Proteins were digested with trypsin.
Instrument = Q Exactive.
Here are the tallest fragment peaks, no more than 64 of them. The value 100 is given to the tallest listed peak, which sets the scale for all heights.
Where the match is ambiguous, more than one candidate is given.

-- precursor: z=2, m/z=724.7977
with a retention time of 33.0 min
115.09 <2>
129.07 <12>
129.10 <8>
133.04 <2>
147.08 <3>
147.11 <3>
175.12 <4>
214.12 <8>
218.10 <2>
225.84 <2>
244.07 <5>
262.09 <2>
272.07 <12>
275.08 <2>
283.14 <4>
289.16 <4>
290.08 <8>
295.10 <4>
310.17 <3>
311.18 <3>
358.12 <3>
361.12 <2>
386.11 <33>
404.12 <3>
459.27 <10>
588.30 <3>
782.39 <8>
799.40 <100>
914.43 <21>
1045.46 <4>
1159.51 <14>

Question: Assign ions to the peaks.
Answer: 175.12 is y1, 289.16 is y2, 459.27 is y4, 588.30 is y5, 799.40 is y7, 914.43 is y8, 1045.46 is y9, 1159.51 is y10, 290.08 is b2, 404.12 is b3, 782.39 is y7-17, 272.07 is b2-18, 386.11 is b3-18, 262.09 is a2, 214.12 is VN internal, 275.08 is C(cam)N internal, 361.12 is NMD internal, 133.04 is imm C(cam)

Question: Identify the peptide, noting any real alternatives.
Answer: EC(cam)NMDPNEAVNR, probability 99%

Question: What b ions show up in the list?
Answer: b2 and b3.

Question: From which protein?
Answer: GBF-interacting protein 1 N-terminal domain-containing protein (LOC101266097, A0A3Q7FF22), residues 49 to 60 (not unique: other genes encoding it, 1).

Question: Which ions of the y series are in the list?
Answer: y1, y2, y4, y5, y7, y8, y9 and y10.